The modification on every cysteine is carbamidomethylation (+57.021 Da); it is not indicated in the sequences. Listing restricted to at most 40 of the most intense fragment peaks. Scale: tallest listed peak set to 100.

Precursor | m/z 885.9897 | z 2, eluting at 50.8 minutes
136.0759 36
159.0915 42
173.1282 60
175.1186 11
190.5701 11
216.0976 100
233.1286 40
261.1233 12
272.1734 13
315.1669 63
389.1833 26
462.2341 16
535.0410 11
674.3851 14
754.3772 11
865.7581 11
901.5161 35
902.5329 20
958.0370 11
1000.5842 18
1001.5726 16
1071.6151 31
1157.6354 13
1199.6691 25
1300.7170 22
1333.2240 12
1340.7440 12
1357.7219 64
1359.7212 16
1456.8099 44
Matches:
1. SQVVGTQAVINVLTGER (0.99)
Mods: none
Elemental formula: C75H131N23O26
Calculated mass: 1769.9636 Da
Share of listed intensity explained: 56%
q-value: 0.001
Protein's organism: Legionella pneumophila
Termini: one end was not made by the enzyme
Identified fragments:
175.12 → y1
462.23 → y4
674.39 → y6
901.52 → y8
1000.58 → y9
1071.62 → y10
1199.67 → y11
1300.72 → y12
1357.72 → y13
1456.81 → y14
216.10 → b2
315.17 → b3
754.38 → b8-17

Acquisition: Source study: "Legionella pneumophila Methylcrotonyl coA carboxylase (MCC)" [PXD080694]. The study covers Legionella pneumophila subsp. pneumophila and Legionella pneumophila subsp. pneumophila str. Philadelphia 1. Sample details: strain: Philadelphia 1 (ATCC 33152); extract: StrepXT affinity purification, SDS-PAGE gel band. For digestion, trypsin was used. What were the spectra measured on? Orbitrap Exploris 240.